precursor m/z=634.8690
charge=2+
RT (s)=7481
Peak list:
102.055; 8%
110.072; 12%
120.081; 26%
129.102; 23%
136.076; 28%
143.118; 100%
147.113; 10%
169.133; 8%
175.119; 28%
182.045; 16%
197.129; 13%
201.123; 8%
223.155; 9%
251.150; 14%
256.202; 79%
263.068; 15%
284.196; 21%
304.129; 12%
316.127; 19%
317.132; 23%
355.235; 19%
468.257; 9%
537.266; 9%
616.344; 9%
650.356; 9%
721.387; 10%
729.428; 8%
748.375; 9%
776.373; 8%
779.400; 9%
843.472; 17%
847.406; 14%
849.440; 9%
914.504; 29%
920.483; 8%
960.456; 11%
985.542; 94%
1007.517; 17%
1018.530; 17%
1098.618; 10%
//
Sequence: (cam)-IIAANAEAIVAR (0.75)
Observed mass: 1267.723 Da
Labelled peaks: [(102.055, "imm(E)"), (143.118, "a_1"), (175.119, "y_1"), (256.202, "a_2"), (284.196, "b_2"), (355.235, "b_3"), (729.428, "y_7"), (843.472, "y_8"), (914.504, "y_9"), (985.542, "y_10"), (1098.618, "y_11")]

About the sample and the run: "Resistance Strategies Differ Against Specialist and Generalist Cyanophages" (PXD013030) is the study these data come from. Experimental condition: organism: Synechococcus; treatment: uninfected. Proteolysis: trypsin. Instrument: Q Exactive (fragmentation by HCD).